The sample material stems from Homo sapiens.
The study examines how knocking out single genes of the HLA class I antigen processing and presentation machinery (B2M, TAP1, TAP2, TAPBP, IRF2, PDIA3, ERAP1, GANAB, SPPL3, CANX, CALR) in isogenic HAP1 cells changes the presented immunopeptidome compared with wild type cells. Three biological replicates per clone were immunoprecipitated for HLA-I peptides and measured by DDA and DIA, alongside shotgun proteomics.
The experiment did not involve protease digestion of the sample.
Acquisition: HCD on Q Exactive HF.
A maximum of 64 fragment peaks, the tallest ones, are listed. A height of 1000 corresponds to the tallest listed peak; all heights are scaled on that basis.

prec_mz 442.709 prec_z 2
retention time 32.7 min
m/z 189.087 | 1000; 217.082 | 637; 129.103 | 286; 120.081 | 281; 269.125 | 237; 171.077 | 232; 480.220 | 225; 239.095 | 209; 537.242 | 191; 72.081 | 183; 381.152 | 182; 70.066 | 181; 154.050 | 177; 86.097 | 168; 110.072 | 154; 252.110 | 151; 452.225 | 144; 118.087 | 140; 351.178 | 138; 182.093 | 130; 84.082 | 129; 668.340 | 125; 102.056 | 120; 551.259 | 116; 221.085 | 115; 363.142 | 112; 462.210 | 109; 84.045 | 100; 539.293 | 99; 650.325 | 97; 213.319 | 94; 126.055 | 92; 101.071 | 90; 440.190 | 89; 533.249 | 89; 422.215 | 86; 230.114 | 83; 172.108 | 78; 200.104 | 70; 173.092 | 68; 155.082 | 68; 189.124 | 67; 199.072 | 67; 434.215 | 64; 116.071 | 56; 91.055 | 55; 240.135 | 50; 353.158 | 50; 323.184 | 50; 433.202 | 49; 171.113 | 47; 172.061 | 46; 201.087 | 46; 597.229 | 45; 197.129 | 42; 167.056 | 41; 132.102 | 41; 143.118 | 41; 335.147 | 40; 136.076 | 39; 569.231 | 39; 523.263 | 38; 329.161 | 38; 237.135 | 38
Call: SEEGGHVAV (high, 99%)
Modified residues: none; Monoisotopic mass: 883.4036 Da; Share of listed intensity explained: 42%; Cleavages seen: 5 of 8; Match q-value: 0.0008; From protein: 6-phosphofructo-2-kinase/fructose-2,6-bisphosphatase 4 (PFKFB4, Q16877); Residues: 119-127; Measured neutral mass: 883.403 Da; Order taken from the database: S1-E2, G4-H6
Fragment assignments:
mz,ion
189.087,a2
217.082,b2
72.081,imm(V)
381.152,internal EGGH
110.072,imm(H)
252.110,internal GGH
118.087,y1
351.178,internal GGHV
668.340,y7
102.056,imm(E)
84.045,imm(E-H2O)
539.293,y6
650.325,y7-H2O
189.124,y2
199.072,b2-H2O
171.113,y2-H2O
597.229,b6
569.231,a6